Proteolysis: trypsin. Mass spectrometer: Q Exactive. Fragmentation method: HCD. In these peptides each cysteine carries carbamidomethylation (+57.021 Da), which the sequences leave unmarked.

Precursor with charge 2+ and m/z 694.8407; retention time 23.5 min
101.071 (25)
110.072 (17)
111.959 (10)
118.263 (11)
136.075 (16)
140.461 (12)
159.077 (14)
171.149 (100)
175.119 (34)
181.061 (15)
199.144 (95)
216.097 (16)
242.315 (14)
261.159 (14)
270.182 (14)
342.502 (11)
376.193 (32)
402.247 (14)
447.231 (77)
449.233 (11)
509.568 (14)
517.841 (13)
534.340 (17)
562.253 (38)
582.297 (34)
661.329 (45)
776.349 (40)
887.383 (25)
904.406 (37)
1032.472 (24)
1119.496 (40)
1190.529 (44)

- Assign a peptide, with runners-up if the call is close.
  VVASQQDVDAGSGR
Certainty: confident

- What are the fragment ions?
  {"immonium Q": 101.071, "int. AS": 159.077, "a2": 171.149, "y1": 175.119, "b2": 199.144, "int. SQ": 216.097, "b3": 270.182, "y4": 376.193, "y5": 447.231, "y6": 562.253, "y7": 661.329, "y8": 776.349, "y9-17": 887.383, "y9": 904.406, "y10": 1032.472, "y11": 1119.496, "y12": 1190.529}

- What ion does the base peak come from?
  m/z 171.149 is due to a2, that is, the first 2 residues (VV), charge 1+, minus CO.

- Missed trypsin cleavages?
  Missed sites: 0.

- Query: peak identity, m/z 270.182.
  Ion b3 is the peak at m/z 270.182: the first 3 residues (VVA), charge 1+.